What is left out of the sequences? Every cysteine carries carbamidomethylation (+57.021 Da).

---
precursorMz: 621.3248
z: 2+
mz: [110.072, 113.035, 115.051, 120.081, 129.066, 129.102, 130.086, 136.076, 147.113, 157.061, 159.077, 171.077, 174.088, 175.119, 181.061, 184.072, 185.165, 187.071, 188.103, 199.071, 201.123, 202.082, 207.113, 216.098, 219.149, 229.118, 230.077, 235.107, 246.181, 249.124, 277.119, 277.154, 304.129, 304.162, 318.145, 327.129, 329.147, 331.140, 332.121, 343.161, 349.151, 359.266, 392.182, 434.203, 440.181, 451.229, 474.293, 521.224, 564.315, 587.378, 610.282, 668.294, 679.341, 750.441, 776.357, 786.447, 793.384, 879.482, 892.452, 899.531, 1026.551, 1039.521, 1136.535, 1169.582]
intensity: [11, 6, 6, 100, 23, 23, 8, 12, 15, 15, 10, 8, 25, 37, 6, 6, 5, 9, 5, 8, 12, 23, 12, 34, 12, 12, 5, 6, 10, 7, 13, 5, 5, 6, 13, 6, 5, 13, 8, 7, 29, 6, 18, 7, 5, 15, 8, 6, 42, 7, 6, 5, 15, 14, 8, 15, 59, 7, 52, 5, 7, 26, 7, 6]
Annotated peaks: {"147.113": "y1 +K", "246.181": "y2 +V", "359.266": "y3 +I", "474.293": "y4 +D", "587.378": "y5 +L", "750.441": "y6 +Y", "879.482": "y7 +E", "1026.551": "y8 +F", "216.098": "b2 +TN", "129.102": "y1-H2O", "130.086": "y1-NH3", "199.071": "b2-NH3", "188.103": "a2", "392.182": "int. YLD", "440.181": "int. FEY", "521.224": "int. EYLD", "120.081": "immonium F", "136.076": "immonium Y"}
Candidates:
#1 TNFEYLDIVK (0.99)
PTMs: none; Calculated mass: 1240.6340 Da; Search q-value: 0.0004; Protein match: Uncharacterized protein LOC118278963 isoform X3 (LOC118278963, A0A9R0E5L0); Residues: 5-14; Species: Spodoptera frugiperda; Measured neutral mass: 1240.635 Da; Cleavage: one end was not made by the enzyme; Order taken from the database: T1-N2

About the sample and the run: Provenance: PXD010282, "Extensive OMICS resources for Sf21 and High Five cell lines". Species in the dataset: Spodoptera frugiperda and Trichoplusia ni. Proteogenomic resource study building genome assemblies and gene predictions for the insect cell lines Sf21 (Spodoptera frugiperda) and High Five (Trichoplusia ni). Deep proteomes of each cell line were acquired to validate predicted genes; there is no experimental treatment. The sample: strain: Sf21; material: cells; extract: tryptic peptides, high pH reversed-phase prefractionated; method: MaxQuant Andromeda peak list, HCD FTMS. Digested with trypsin. Fragment m/z values are singly charged equivalents where a charge could be assigned, and as recorded otherwise.